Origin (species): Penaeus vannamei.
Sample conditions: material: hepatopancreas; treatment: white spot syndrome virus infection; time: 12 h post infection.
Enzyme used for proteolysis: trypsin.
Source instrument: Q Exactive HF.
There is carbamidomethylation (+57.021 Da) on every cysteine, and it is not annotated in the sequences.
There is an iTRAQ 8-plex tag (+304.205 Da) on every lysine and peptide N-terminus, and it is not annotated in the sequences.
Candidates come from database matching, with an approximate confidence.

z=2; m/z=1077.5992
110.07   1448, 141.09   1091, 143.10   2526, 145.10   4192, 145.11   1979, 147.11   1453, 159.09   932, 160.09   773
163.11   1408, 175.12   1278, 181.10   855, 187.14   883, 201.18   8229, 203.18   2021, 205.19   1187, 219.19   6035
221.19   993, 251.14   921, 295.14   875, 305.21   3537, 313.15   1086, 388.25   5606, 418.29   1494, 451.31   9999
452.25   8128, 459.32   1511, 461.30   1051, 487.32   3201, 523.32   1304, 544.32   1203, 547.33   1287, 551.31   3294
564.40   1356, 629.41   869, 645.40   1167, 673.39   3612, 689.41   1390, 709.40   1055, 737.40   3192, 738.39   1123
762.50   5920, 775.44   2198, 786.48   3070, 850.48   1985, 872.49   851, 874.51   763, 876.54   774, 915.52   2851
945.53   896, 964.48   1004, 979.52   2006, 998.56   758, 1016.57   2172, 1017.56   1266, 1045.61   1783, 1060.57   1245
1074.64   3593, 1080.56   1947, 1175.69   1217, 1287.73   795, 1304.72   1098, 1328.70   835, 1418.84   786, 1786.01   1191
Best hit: M[+15.9949]VWIETPTNPTLK
Confidence in the match: 0.99
Also possible: -
Molecular formula: C84[13C]14H160N22[15N]2O27S
Calculated monoisotopic mass: 2153.2016 Da
Matched intensity: 49%
Cleavages seen: 10 of 12
Protein match: cystathionine gamma-lyase (C7M84_006448, A0A423TEZ4)
Fragment assignments: 159.09: Imm-W; 313.15: int PTN; 451.31: y_1; 452.25: b_1; 487.32: b_2-CH4SO; 523.32: a_2; 551.31: b_2; 564.40: y_2; 673.39: b_3-CH4SO; 709.40: a_3; 737.40: b_3; 762.50: y_4; 786.48: b_4-CH4SO; 850.48: b_4; 876.54: y_5; 915.52: b_5-CH4SO; 979.52: b_5; 1016.57: b_6-CH4SO; 1045.61: precursor-CH4SO²⁺; 1074.64: y_7; 1080.56: b_6; 1175.69: y_8; 1287.73: y_9-NH3; 1304.72: y_9; 1328.70: b_9-CH4SO